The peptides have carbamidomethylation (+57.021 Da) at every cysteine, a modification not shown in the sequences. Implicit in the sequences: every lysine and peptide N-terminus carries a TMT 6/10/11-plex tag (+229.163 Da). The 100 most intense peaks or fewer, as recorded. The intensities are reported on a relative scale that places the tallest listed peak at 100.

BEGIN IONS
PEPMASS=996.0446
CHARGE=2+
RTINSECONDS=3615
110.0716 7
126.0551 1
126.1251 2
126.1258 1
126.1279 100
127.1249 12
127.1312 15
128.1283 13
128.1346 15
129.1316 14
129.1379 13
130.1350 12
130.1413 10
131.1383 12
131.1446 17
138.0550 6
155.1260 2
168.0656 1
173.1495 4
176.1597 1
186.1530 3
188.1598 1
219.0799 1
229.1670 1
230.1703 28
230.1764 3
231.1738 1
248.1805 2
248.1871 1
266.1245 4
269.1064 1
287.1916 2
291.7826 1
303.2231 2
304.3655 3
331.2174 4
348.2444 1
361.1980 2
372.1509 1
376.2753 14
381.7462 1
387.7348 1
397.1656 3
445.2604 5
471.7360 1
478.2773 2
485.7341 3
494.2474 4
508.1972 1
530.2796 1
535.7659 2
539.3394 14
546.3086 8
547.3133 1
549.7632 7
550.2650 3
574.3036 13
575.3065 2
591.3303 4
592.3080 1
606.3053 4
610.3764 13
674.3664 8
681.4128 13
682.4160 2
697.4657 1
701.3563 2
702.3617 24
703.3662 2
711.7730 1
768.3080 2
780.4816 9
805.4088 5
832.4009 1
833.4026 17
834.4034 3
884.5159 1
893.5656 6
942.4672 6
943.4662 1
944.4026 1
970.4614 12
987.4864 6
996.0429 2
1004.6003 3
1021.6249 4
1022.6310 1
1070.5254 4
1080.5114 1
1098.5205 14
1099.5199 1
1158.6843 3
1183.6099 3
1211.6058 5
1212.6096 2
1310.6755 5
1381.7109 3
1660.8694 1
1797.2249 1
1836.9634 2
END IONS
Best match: TNEQMHQLVAAYK
Match probability: 99%
Mods: only the fixed ones
Molecular formula: C82[13C]8H145N21[15N]2O25S
Monoisotopic mass: 1990.0712 Da
Precursor error: +1.7 ppm
Share of listed intensity explained: 88%
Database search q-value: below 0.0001
Residues the ladder does not order: none
Identified fragments: tag reporter (126.1279), intact tag (230.1703), b4+ (702.3617), b5+ (833.4026), tag reporter (131.1446), tag reporter (127.1312), tag reporter (128.1346), tag reporter (129.1316), y2+ (539.3394), b7+ (1098.5205), y1+ (376.2753), tag reporter (128.1283), y4+ (681.4128), b3+ (574.3036), y3+ (610.3764), tag reporter (129.1379), tag reporter (127.1249), tag reporter (130.1350), tag reporter (131.1383), b6+ (970.4614), tag reporter (130.1413), y5+ (780.4816), a3+ (546.3086), a4+ (674.3664), H immonium (110.0716), b7++ (549.7632), y6+ (893.5656), a6+ (942.4672), a5+ (805.4088), b2+ (445.2604), b8+ (1211.6058), b9+ (1310.6755), b1+ (331.2174), y7+ (1021.6249), internal HQ (266.1245), b8++ (606.3053), a7+ (1070.5254), b6++ (485.7341), internal QMH (397.1656), y7-NH3+ (1004.6003), a8+ (1183.6099), y8+ (1158.6843), b10+ (1381.7109), b5+ 13C (834.4034), b7++ 13C (550.2650), b8+ 13C (1212.6096), a1+ (303.2231), y4+ 13C (682.4160), parent++ (996.0429), internal HQLV (478.2773), b4+ 13C (703.3662), b3+ 13C (575.3065), tag reporter (126.1251), b7+ 13C (1099.5199), tag reporter (126.1258), intact tag 13C (231.1738), internal MH (269.1064), a3+ 13C (547.3133), b7-H2O+ (1080.5114), internal NEQ (372.1509), y12+ (1660.8694), y7+ 13C (1022.6310), a6+ 13C (943.4662)

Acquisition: The biological material was derived from Homo sapiens. Experimental condition: run type: fraction series; material: cells; fraction: 6. Proteins were subjected to digestion with trypsin. Spectra were recorded on Q Exactive HF using HCD fragmentation.